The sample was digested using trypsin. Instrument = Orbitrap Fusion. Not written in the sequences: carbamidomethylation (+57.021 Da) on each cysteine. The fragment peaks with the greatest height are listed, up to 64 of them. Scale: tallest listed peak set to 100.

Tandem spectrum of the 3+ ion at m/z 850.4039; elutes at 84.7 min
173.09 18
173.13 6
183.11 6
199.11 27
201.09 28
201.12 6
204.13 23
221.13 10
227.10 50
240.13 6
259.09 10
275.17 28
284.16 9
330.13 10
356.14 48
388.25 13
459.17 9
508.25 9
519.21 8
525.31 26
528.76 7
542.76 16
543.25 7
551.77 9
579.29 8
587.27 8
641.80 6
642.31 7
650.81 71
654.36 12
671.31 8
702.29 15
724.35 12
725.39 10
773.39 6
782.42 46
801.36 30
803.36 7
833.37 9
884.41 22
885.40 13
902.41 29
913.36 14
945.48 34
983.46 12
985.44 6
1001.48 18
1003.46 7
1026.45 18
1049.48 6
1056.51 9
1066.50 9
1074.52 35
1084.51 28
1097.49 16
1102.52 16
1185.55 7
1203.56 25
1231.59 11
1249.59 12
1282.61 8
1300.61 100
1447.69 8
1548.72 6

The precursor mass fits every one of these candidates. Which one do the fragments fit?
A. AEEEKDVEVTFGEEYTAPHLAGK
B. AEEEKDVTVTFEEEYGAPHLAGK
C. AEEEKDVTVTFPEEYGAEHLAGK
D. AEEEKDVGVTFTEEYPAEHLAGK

C, sequence AEEEKDVTVTFPEEYGAEHLAGK.

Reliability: confident
Ions assigned: y2 204.13; y3 275.17; y4 388.25; y5 525.31; y6 654.36; y7 725.39; y8 782.42; y9 945.48; y10 1074.52; y11 1203.56; y12 1300.61; y12 2+ 650.81; y13 1447.69; y13 2+ 724.35; y14 1548.72; b2 201.09; b3 330.13; b4 459.17; b5 587.27; b6 702.29; b7 801.36; b8 902.41; b9 1001.48; b10 1102.52; b10 2+ 551.77; b11 1249.59; b15 2+ 884.41; y10-H2O 1056.51; y10-H2O 2+ 528.76; y11-H2O 1185.55; y12-H2O 1282.61; y12-H2O 2+ 641.80; b9-H2O 983.46; b10-H2O 1084.51; b10-H2O 2+ 542.76; b10-NH3 2+ 543.25; b11-H2O 1231.59; a2 173.09; int VT-CO 173.13; int VT-H2O 183.11; int PE-CO 199.11; int VT 201.12; int PE 227.10; int EE 259.09; int PEE 356.14; int PEEY 519.21; y12-H2O 2+ 13C 642.31